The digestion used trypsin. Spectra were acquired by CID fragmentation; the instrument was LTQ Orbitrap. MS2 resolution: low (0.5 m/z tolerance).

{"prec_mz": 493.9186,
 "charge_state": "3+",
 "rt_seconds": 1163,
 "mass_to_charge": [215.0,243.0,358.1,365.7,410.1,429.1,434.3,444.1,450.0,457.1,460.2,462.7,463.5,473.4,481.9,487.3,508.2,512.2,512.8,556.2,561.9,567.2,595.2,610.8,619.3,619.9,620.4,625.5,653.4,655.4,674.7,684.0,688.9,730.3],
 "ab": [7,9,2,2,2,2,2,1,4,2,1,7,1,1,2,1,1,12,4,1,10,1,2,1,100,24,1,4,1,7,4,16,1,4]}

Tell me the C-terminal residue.
R, arginine.

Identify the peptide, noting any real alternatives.
LEDVVGHPDITER
Posterior probability: 99%

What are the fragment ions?
730.3 = y6 | 365.7 = y6^2+ | 462.7 = y8^2+ | 512.2 = y9^2+ | 561.9 = y10^2+ | 619.3 = y11^2+ | 684.0 = y12^2+ | 243.0 = b2 | 358.1 = b3 | 481.9 = b9^2+ | 674.7 = y12-18^2+ | 595.2 = b6-18 | 215.0 = a2